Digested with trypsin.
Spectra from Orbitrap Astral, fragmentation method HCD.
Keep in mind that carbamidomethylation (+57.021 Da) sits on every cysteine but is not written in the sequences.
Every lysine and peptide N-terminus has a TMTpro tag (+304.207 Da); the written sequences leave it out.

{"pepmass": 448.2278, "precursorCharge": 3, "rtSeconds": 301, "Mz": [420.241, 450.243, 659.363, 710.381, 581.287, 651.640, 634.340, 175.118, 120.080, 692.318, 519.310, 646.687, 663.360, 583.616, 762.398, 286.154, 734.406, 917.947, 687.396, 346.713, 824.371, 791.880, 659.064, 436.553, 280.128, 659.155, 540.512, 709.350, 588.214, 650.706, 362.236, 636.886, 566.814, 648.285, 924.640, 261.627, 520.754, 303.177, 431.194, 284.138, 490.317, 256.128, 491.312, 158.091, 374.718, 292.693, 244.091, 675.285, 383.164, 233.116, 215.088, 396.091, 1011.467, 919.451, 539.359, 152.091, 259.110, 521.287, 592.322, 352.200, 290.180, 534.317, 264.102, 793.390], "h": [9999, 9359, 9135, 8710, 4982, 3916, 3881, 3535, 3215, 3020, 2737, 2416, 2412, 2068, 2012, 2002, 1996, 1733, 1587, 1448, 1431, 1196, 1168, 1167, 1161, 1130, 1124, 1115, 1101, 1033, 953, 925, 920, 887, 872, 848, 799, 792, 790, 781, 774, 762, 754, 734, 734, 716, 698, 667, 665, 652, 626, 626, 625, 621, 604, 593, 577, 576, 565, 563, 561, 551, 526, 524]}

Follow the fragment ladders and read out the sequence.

A neutral mass of 1341.662 Da follows from the precursor at m/z 448.2278 with charge 3+.

y ions read from the C-terminal end; the starting point is water plus a proton (19.018):
y1 175.118: +156.100 = R
y2 303.177: +128.059 = Q
y3 450.243: +147.066 = F
y4 581.287: +131.044 = M
y5 709.350: +128.063 = Q
y6 824.371: +115.021 = D
Last y ion to whole peptide (MH+): 518.30 = maybe D + V, after taking off the terminal +304.21; order not shown

b series, read from the N-terminus, beginning at a proton (1.007):
b1 420.241: +419.234 = D with the terminal +304.21
b2 519.310: +99.069 = V
b3 634.340: +115.030 = D
b4 762.398: +128.058 = Q

Peptide: DVDQMFQR | calculated mass: 1341.667 Da.

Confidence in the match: 99%
Peaks accounted for: 175.118 y1, 303.177 y2, 152.091 y2 2+, 450.243 y3, 581.287 y4, 709.350 y5, 824.371 y6, 420.241 b1, 519.310 b2, 634.340 b3, 762.398 b4, 158.091 y1-NH3, 286.154 y2-NH3, 692.318 y5-NH3, 491.312 a2, 244.091 internal-DQ, 120.080 immonium F